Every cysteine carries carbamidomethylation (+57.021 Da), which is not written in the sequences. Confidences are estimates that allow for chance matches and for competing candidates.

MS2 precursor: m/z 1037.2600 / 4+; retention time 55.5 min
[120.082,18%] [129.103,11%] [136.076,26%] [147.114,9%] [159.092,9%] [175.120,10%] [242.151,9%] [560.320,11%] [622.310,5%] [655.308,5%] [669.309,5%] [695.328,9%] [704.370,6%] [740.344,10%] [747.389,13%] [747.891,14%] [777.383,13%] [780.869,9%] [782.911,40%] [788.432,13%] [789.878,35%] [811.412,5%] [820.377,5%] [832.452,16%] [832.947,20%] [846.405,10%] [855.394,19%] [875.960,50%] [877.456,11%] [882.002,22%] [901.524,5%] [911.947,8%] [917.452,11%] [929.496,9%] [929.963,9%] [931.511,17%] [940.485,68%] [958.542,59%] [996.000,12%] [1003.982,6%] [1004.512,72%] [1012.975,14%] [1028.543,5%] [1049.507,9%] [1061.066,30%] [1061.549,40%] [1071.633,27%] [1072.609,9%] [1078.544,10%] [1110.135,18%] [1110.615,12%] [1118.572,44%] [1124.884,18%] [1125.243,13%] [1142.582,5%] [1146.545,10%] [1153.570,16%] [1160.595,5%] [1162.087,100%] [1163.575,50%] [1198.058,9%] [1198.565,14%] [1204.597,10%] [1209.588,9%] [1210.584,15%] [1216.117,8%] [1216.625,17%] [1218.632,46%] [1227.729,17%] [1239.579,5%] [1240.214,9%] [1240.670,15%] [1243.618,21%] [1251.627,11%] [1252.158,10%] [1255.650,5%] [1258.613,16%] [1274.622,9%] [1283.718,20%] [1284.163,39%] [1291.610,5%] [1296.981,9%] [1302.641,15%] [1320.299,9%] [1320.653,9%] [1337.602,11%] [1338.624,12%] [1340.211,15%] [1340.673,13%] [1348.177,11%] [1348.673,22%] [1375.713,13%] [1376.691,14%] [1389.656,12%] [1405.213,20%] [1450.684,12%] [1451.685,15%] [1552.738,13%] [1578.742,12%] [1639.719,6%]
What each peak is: 175.120 = y1; 747.389 = y13^2; 782.911 = y14^2; 832.452 = y15^2; 875.960 = y16^2; 940.485 = y17^2; 1004.512 = y18^2; 1061.066 = y19^2; 1118.572 = y20^2; 1162.087 = y21^2; 1218.632 = y22^2; 1284.163 = y23^2; 1348.177 = y24^2; 1320.299 = y36^3; 1337.602 = b13; 669.309 = b13^2; 1450.684 = b14; 1578.742 = b15; 789.878 = b15^2; 855.394 = b16^2; 911.947 = b17^2; 1012.975 = b19^2; 1198.058 = b22^2; 1198.565 = b34^3; 996.000 = y18-NH3^2; 1153.570 = y21-NH3^2; 780.869 = b15-H2O^2; 846.405 = b16-H2O^2; 242.151 = internal-LQ; 136.076 = imm Y; 747.891 = y13^2+i; 832.947 = y15^2+i; 1348.673 = y24^2+i; 1451.685 = b14+i
Top candidate: VSADGSQEPTHDILQMLSDLQESVASSRPQEVSAYLTR isolated at M+1 (confidence 90%)
Monoisotopic mass: 4144.0019 Da; Intensity explained: 49%; Neutral mass: 4145.011 Da (M+1 peak)

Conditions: Organism: Homo sapiens. Proteins were digested with trypsin. Fragmentation: HCD.